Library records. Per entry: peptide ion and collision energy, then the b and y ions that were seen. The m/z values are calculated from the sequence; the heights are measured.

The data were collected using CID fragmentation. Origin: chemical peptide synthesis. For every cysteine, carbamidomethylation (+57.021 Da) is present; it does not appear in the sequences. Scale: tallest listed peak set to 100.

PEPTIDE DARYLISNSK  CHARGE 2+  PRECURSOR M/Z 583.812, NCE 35
<peaks>
{187.071, 1} (b2)
{234.145, 4} (y2)
{310.164, 1} (b5^2)
{331.198, 2} (y6^2)
{343.172, 2} (b3)
{348.188, 2} (y3)
{366.706, 1} (b6^2)
{410.222, 1} (b7^2)
{412.729, 1} (y7^2)
{435.220, 11} (y4)
{467.243, 1} (b8^2)
{490.780, 3} (y8^2)
{506.236, 2} (b4)
{510.759, 1} (b9^2)
{526.298, 100} (y9^2)
{548.304, 6} (y5)
{619.320, 8} (b5)
{661.388, 2} (y6)
{732.404, 21} (b6)
{819.436, 7} (b7)
{824.451, 4} (y7)
{933.479, 9} (b8)
{980.552, 1} (y8)
{1020.511, 7} (b9)
{1051.589, 1} (y9)
</peaks>

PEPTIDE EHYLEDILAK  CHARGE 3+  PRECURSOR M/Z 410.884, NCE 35
<peaks>
{147.113, 5} (y1)
{166.121, 2} (y3^2)
{218.150, 19} (y2)
{222.663, 11} (y4^2)
{267.109, 1} (b2)
{272.132, 3} (b4^2)
{280.176, 16} (y5^2)
{331.234, 99} (y3)
{336.653, 45} (b5^2)
{344.697, 5} (y6^2)
{394.167, 25} (b6^2)
{401.239, 100} (y7^2)
{430.172, 4} (b3)
{444.318, 23} (y4)
{450.709, 56} (b7^2)
{482.771, 1} (y8^2)
{507.251, 18} (b8^2)
{542.769, 2} (b9^2)
{543.256, 15} (b4)
{551.301, 1} (y9^2)
{559.345, 69} (y5)
{672.299, 10} (b5)
{688.388, 6} (y6)
{787.326, 19} (b6)
{801.472, 1} (y7)
{900.410, 3} (b7)
</peaks>

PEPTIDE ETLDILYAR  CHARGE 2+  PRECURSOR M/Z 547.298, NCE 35
<peaks>
{175.119, 4} (y1)
{231.098, 2} (b2)
{246.156, 22} (y2)
{318.197, 1} (y5^2)
{344.182, 1} (b3)
{409.219, 76} (y3)
{432.253, 4} (y7^2)
{459.209, 3} (b4)
{482.777, 5} (y8^2)
{522.303, 100} (y4)
{572.293, 6} (b5)
{635.388, 19} (y5)
{685.377, 7} (b6)
{750.414, 16} (y6)
{848.440, 2} (b7)
{863.499, 10} (y7)
{919.477, 2} (b8)
{964.546, 1} (y8)
</peaks>

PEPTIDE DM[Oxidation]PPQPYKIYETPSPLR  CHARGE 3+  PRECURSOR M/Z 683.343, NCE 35
<peaks>
{193.132, 1} (y3^2)
{263.070, 7} (b2)
{285.174, 3} (y5^2)
{288.203, 1} (y2)
{335.698, 2} (y6^2)
{360.122, 2} (b3)
{385.256, 2} (y3)
{400.219, 1} (y7^2)
{457.175, 1} (b4)
{472.288, 6} (y4)
{481.751, 3} (y8^2)
{487.226, 2} (b8^2)
{538.293, 3} (y9^2)
{543.768, 6} (b9^2)
{569.341, 35} (y5)
{585.234, 7} (b5)
{602.340, 3} (y10^2)
{625.300, 10} (b10^2)
{670.388, 13} (y6)
{732.398, 9} (y12^2)
{740.345, 22} (b12^2)
{788.871, 2} (b13^2)
{796.428, 3} (y13^2)
{799.431, 12} (y7)
{832.387, 1} (b14^2)
{844.954, 13} (y14^2)
{845.350, 13} (b7)
{880.914, 1} (b15^2)
{893.480, 100} (y15^2)
{937.456, 1} (b16^2)
{962.494, 3} (y8)
{973.445, 1} (b8)
{1075.578, 1} (y9)
{1086.529, 4} (b9)
{1203.673, 1} (y10)
{1249.592, 1} (b10)
{1378.635, 1} (b11)
{1479.682, 2} (b12)
</peaks>

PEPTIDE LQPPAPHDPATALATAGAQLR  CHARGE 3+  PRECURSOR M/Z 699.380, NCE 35
<peaks>
{242.150, 10} (b2)
{244.153, 1} (y4^2)
{288.203, 4} (y2)
{308.182, 1} (y6^2)
{339.203, 1} (b3)
{371.206, 1} (b7^2)
{416.262, 6} (y3)
{428.719, 1} (b8^2)
{436.255, 1} (b4)
{450.767, 1} (y9^2)
{477.246, 1} (b9^2)
{486.285, 1} (y10^2)
{487.299, 13} (y4)
{507.293, 1} (b5)
{512.764, 1} (b10^2)
{536.809, 1} (y11^2)
{544.320, 69} (y5)
{563.288, 1} (b11^2)
{572.328, 1} (y12^2)
{598.807, 7} (b12^2)
{615.357, 19} (y6)
{620.854, 4} (y13^2)
{655.349, 27} (b13^2)
{690.867, 37} (b14^2)
{716.405, 24} (y7)
{741.391, 14} (b15^2)
{741.404, 14} (b7)
{776.910, 69} (b16^2)
{787.442, 12} (y8)
{795.423, 2} (y16^2)
{805.420, 23} (b17^2)
{830.942, 1} (y17^2)
{840.939, 14} (b18^2)
{856.431, 1} (b8)
{879.468, 3} (y18^2)
{900.526, 3} (y9)
{904.968, 14} (b19^2)
{927.995, 100} (y19^2)
{953.484, 1} (b9)
{961.510, 16} (b20^2)
{971.563, 1} (y10)
{992.024, 1} (y20^2)
{1024.521, 1} (b10)
{1072.611, 1} (y11)
{1125.569, 1} (b11)
{1143.648, 1} (y12)
{1196.606, 1} (b12)
{1240.701, 1} (y13)
{1309.690, 1} (b13)
{1355.728, 1} (y14)
{1380.727, 1} (b14)
{1481.775, 1} (b15)
</peaks>

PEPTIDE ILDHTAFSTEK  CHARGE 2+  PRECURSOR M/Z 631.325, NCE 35
<peaks>
{227.175, 7} (b2)
{276.155, 2} (y2)
{326.177, 1} (b6^2)
{341.674, 1} (y6^2)
{342.202, 8} (b3)
{377.203, 6} (y3)
{443.227, 4} (b8^2)
{460.727, 46} (y8^2)
{464.235, 17} (y4)
{479.261, 15} (b4)
{518.241, 100} (y9^2)
{558.272, 4} (b10^2)
{574.783, 61} (y10^2)
{580.309, 18} (b5)
{611.304, 20} (y5)
{651.346, 7} (b6)
{682.341, 42} (y6)
{783.388, 63} (y7)
{798.414, 16} (b7)
{885.446, 7} (b8)
{920.447, 34} (y8)
{986.494, 6} (b9)
{1035.474, 69} (y9)
{1115.537, 18} (b10)
{1148.558, 4} (y10)
</peaks>

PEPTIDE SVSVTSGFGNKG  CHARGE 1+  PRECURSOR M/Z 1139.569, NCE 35
<peaks>
{318.177, 1} (y3)
{373.208, 2} (b4)
{375.199, 11} (y4)
{474.256, 2} (b5)
{522.267, 22} (y5)
{561.288, 12} (b6)
{579.289, 49} (y6)
{618.309, 9} (b7)
{666.321, 59} (y7)
{765.378, 8} (b8)
{767.368, 80} (y8)
{822.399, 5} (b9)
{866.437, 29} (y9)
{936.442, 35} (b10)
{953.469, 100} (y10)
{1052.537, 3} (y11)
{1064.537, 24} (b11)
</peaks>

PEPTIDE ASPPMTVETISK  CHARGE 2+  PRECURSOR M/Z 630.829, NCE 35
<peaks>
{234.145, 1} (y2)
{256.129, 1} (b3)
{347.229, 1} (y3)
{353.182, 1} (b4)
{389.221, 1} (y7^2)
{448.277, 1} (y4)
{484.222, 1} (b5)
{503.268, 1} (y9^2)
{551.794, 100} (y10^2)
{577.319, 1} (y5)
{585.270, 1} (b6)
{595.310, 1} (y11^2)
{676.388, 1} (y6)
{684.339, 1} (b7)
{777.435, 1} (y7)
{813.381, 1} (b8)
{908.476, 1} (y8)
{914.429, 1} (b9)
{1005.529, 2} (y9)
{1027.513, 1} (b10)
{1102.581, 1} (y10)
{1114.545, 1} (b11)
</peaks>

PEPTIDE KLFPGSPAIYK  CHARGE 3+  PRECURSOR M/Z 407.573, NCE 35
<peaks>
{147.113, 7} (y1)
{195.131, 1} (b3^2)
{212.134, 2} (y3^2)
{242.186, 6} (b2)
{243.657, 4} (b4^2)
{272.168, 4} (b5^2)
{296.179, 92} (y5^2)
{310.176, 12} (y2)
{315.684, 34} (b6^2)
{339.695, 7} (y6^2)
{364.211, 6} (b7^2)
{368.205, 2} (y7^2)
{389.255, 100} (b3)
{399.729, 3} (b8^2)
{416.732, 3} (y8^2)
{423.260, 19} (y3)
{456.271, 2} (b9^2)
{486.307, 2} (b4)
{490.266, 3} (y9^2)
{494.297, 37} (y4)
{537.803, 10} (b10^2)
{543.329, 14} (b5)
{546.808, 4} (y10^2)
{591.350, 40} (y5)
{630.361, 31} (b6)
{678.382, 4} (y6)
{727.414, 1} (b7)
{735.404, 1} (y7)
{798.451, 1} (b8)
{832.456, 1} (y8)
{911.535, 1} (b9)
</peaks>